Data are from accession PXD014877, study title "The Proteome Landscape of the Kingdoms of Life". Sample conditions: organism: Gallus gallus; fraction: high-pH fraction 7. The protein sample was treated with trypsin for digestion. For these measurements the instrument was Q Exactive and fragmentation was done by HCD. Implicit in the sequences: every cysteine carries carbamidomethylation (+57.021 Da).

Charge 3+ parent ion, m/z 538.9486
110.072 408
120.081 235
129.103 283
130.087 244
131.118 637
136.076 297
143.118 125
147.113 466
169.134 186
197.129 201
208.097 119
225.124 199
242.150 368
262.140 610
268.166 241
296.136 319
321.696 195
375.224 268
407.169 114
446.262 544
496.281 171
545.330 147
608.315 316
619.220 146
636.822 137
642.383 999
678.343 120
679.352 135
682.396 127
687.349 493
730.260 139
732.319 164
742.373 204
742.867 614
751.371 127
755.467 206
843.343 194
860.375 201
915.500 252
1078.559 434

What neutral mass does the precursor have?
That works out to 1613.824 Da: (m/z − 1.00728) × 3.

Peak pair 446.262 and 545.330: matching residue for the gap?
Observed 99.068, residue mass 99.068, matched to valine (V).

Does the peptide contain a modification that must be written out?
Nope.

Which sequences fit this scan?
LQTGHYCLPVALDK (0.99)

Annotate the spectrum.
110.072: Imm-H
129.103: y1-H2O
130.087: y1-NH3
136.076: Imm-Y
147.113: y1
169.134: internal PV-CO
197.129: internal PV
225.124: b2-NH3
242.150: b2
262.140: y2
268.166: internal PVA
296.136: internal TGH
321.696: y6(2+)
375.224: y3
446.262: y4
496.281: internal PVALD
545.330: y5
608.315: y10(2+)
636.822: y11(2+)
642.383: y6
678.343: y12-H2O(2+)
687.349: y12(2+)
742.373: y13-H2O(2+)
742.867: y13-NH3(2+)
751.371: y13(2+)
755.467: y7
843.343: b7-NH3
860.375: b7
915.500: y8
1078.559: y9

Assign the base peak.
At m/z 642.383: y6, corresponding to the last 6 residues (PVALDK), charge 1+.

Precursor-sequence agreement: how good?
Referenced to the computed m/z of 538.9485, the error is +0.3 ppm.

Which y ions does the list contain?
y1, y2, y3, y4, y5, y6, y7, y8, y9, y10, y11, y12 and y13.

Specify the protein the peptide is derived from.
Dedicator of cytokinesis 8 (DOCK8, A0A8V0Y442, Gallus gallus), residues 680 to 693.